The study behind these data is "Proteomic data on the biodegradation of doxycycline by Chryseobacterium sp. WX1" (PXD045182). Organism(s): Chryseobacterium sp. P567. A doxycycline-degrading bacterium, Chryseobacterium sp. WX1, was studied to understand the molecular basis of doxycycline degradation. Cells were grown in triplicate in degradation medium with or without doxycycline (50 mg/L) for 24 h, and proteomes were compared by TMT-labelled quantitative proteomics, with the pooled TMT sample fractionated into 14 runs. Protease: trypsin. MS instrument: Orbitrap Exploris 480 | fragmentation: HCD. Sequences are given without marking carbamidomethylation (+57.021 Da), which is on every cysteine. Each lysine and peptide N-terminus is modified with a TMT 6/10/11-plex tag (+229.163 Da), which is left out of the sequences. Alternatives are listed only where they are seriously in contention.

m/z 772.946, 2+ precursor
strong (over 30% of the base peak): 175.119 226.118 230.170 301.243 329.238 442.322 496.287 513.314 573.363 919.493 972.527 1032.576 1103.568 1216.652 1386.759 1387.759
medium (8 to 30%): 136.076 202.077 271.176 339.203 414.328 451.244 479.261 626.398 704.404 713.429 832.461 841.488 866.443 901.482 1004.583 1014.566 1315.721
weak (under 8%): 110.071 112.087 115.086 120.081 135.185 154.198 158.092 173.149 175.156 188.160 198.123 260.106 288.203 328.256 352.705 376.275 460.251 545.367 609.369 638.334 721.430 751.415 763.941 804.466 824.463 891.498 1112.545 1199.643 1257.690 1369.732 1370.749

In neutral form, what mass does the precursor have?
The calculation (m/z − 1.00728) × 2 returns 1543.877 Da.

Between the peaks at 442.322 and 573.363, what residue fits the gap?
The match is methionine (M): gap 131.041, residue mass 131.040.

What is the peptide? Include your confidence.
VIMMQSLPQIR
Confidence: very strong, 99%

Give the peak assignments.
112.09  immonium R-17
158.09  y1-17
175.12  y1
198.12  int PQ-28
226.12  int PQ
230.17  cleaved tag
260.11  int MQ
271.18  y2-17
288.20  y2
301.24  a1
329.24  b1
339.20  int LPQ
414.33  a2
442.32  b2
496.29  y4-17
513.31  y4
545.37  a3
573.36  b3
609.37  y5-17
626.40  y5
704.40  b4
713.43  y6
763.94  parent-18^2
804.47  a5
824.46  y7-17
832.46  b5
841.49  y7
891.50  a6
901.48  b6-18
919.49  b6
972.53  y8
1004.58  a7
1014.57  b7-18
1032.58  b7
1103.57  y9
1216.65  y10
1257.69  b9

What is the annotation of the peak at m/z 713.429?
m/z 713.429 is due to y6, that is, the last 6 residues (SLPQIR), charge 1+.